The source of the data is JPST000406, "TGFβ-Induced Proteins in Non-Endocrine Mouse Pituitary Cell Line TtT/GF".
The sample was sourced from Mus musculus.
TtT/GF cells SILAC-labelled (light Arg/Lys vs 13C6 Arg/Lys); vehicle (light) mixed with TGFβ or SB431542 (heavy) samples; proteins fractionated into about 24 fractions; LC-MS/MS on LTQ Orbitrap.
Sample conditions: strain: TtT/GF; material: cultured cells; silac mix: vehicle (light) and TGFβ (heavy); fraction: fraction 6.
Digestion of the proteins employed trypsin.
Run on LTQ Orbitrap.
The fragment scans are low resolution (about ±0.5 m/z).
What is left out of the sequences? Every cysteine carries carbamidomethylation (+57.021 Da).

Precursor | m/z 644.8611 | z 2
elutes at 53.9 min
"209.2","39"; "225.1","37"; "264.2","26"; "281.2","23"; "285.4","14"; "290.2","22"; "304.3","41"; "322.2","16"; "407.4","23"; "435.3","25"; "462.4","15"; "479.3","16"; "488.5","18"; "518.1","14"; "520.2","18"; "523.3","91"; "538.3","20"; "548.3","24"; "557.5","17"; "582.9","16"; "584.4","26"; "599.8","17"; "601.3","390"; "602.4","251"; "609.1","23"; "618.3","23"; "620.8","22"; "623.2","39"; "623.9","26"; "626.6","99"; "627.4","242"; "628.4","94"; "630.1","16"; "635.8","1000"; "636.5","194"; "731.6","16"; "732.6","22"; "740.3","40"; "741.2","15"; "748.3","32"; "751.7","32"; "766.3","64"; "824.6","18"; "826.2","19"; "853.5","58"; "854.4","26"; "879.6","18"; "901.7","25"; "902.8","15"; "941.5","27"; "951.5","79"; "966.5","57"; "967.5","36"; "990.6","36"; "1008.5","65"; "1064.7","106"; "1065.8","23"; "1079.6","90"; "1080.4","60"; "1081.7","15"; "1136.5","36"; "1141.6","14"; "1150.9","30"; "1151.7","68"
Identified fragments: y2 281.2, y4 523.3, y8 951.5, y9 1064.7, y10 1151.7, b2 225.1, b5 538.3, b7 766.3, b9 1008.5, b10 1136.5, y2-NH3 264.2, b5-H2O 520.2, b7-H2O 748.3, b9-H2O 990.6, parent-H2O²⁺ 635.8, parent-NH3²⁺ 636.5, y9+i 1065.8
Candidate sequences:
1. HSLSLLDLEQK(+6.02) [99%]
Mods: a heavy SILAC label on K11
Calculated mass: 1287.7130 Da
Order taken from the database: S4-L5, L6-D7, L8-E9